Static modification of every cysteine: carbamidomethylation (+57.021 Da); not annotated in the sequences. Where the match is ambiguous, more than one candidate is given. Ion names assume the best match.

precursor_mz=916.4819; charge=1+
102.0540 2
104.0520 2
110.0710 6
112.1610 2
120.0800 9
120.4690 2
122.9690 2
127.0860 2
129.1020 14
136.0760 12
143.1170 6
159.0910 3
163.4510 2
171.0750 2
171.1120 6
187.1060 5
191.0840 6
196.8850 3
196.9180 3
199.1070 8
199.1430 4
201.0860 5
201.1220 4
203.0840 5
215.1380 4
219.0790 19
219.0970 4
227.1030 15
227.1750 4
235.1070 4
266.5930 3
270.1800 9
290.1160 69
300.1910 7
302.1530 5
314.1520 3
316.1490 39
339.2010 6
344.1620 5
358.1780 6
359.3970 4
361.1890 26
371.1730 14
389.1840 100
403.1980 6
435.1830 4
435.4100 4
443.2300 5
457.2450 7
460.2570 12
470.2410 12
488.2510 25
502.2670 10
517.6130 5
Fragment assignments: y2 +EA 219.0970, y3 +P 316.1490, b2 +SM 219.0790, b3 +A 290.1160, b4 +V 389.1840, b5 +V 488.2510, y2-H2O 201.0860, b4-H2O 371.1730, b5-H2O 470.2410, a2 191.0840, a4 361.1890, a5 460.2570, int. AV-CO 143.1170, int. AV 171.1120, int. PE-CO 199.1070, int. VV 199.1430, int. MA 203.0840, int. PE 227.1030, int. AVV 270.1800, int. MAV 302.1530, imm. E 102.0540, imm. M 104.0520
Shortlist:
1) SMAVVIPEA: firm
Modified residues: none; Precursor mass error: +1.2 ppm; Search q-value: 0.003; Protein: SEC14-like protein 1 (SEC14L1, Q92503); Location: 203-211; Order not fixed by the main ion series: S1-M2, E8-A9

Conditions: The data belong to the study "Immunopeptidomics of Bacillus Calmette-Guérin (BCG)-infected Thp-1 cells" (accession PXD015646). Sample details: organism: Homo sapiens infected with Mycobacterium bovis BCG; strain: THP-1; material: macrophage-like cells (PMA-differentiated); treatment: infection with BCG-GFP; extract: HLA class I-bound peptides (W6/32 immunoprecipitation); fraction: pooled odd HPLC fractions. No protease was added before measurement. Acquired on Orbitrap Fusion Lumos.